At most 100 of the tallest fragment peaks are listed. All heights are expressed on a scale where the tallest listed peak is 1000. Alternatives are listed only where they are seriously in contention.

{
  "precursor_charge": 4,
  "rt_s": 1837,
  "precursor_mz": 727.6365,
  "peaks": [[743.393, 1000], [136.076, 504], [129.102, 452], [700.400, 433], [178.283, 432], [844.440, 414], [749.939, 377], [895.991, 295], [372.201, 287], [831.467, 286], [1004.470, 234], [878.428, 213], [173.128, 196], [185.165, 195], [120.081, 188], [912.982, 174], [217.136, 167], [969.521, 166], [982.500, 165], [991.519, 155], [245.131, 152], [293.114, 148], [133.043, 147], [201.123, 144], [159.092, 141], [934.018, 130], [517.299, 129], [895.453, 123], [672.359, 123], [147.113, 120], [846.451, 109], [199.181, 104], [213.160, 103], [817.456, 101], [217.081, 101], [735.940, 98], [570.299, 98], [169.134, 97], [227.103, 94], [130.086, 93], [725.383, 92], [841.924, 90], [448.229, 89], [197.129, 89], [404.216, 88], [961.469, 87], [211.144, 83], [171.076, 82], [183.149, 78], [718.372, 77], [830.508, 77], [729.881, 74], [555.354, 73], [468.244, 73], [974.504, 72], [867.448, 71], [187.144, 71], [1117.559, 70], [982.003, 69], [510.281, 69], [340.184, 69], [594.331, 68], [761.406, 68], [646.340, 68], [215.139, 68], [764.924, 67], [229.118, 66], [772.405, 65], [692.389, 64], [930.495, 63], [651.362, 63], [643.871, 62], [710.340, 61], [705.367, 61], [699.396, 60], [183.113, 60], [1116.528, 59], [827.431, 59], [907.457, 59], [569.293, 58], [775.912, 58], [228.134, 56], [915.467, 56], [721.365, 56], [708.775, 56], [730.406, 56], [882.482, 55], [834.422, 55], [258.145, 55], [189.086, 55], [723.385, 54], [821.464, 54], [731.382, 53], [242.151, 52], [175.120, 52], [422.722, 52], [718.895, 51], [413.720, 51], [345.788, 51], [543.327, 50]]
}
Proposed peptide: VLKDVKFPLMLDVYELC(cam)TPELQEK (prob. 99%)
Chemical formula: C133H215N29O39S2
Monoisotopic mass: 2906.5173 Da
Error: -0.2 ppm
Bonds covered: 14 of 23
Protein match: Ubiquitin carboxyl-terminal hydrolase 14 (Usp14, Q9JMA1)
Location: 343-366
Organism: Mus musculus
Neutral mass: 2906.517 Da
Stretches of unproven order: V1-L2, K3-V5, K6-F7, P8-D12, Q22-E23
Identified fragments: {"F immonium": 120.081, "y1-H2O": 129.102, "y1-NH3": 130.086, "C(cam) immonium": 133.043, "Y immonium": 136.076, "y1": 147.113, "internal PL-CO": 183.149, "a2": 185.165, "internal LD-CO": 201.123, "internal PL": 211.144, "b2": 213.160, "internal LM-CO": 217.136, "internal PE": 227.103, "internal LD": 229.118, "internal LQ": 242.151, "internal LM": 245.131, "y2-H2O": 258.145, "internal YE": 293.114, "internal PEL": 340.184, "y6 2+": 372.201, "y3": 404.216, "y7-H2O 2+": 413.720, "y7 2+": 422.722, "internal PELQ": 468.244, "y4": 517.299, "b5": 555.354, "internal PLMLD": 570.299, "y5": 646.340, "b12 2+": 700.400, "prec-NH3 4+": 723.385, "y6-H2O": 725.383, "y6": 743.393, "b13 2+": 749.939, "b7": 830.508, "b14 2+": 831.467, "y7": 844.440, "b15 2+": 895.991, "y8": 1004.470, "y9": 1117.559}

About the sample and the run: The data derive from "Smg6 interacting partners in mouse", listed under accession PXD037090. The sample comes from Mus musculus. Sample conditions: material: chromatoid body from testis; genotype: control (Smg6 floxed, Ngn3-Cre negative); extract: DDX4 immunoprecipitation (chromatoid body isolation). Cleavage enzyme: trypsin. Which instrument and fragmentation? LTQ Orbitrap Elite and HCD.